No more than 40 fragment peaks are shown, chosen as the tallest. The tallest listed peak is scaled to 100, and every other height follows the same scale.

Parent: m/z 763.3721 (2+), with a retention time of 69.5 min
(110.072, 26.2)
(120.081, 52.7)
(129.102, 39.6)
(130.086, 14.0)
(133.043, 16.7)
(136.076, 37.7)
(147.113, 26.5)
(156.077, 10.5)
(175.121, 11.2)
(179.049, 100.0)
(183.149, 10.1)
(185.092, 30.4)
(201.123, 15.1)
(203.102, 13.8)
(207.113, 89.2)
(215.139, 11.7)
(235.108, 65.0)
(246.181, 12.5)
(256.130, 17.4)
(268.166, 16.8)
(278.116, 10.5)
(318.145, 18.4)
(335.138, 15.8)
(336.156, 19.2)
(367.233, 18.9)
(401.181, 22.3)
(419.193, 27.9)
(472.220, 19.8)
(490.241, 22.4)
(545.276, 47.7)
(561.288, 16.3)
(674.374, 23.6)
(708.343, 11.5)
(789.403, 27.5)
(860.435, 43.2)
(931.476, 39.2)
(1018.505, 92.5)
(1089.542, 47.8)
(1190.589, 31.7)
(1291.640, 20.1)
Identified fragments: y1 at 147.11, y2 at 246.18, y5 at 561.29, y6 at 674.37, y7 at 789.40, y8 at 860.44, y9 at 931.48, y10 at 1018.51, y11 at 1089.54, y11++ at 545.28, y12 at 1190.59, y13 at 1291.64, b2 at 235.11, b3 at 336.16, y1-H2O at 129.10, y1-NH3 at 130.09, b3-H2O at 318.15, b4-H2O at 419.19, a2 at 207.11, internal TT-H2O at 185.09, internal TT at 203.10, imm. F at 120.08
Possible identities:
1. SFTTASAADLADEVK: 99%
Error: -0.7 ppm
Matched intensity: 67%
From protein: IAD-4 Dynein heavy chain (GL50803_0040496, A8BEM5)
Position in protein: 2896-2910
Neutral mass: 1524.730 Da

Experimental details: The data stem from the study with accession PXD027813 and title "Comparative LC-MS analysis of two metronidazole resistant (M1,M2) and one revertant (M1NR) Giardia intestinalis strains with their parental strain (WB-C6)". The sample material stems from Giardia lamblia ATCC 50803. The sample: material: trophozoite cells; medium: TYI-S-33; strain: WB-C6; genotype: parental, metronidazole sensitive. Protease: trypsin. Instrument and fragmentation method: Q Exactive Plus, HCD.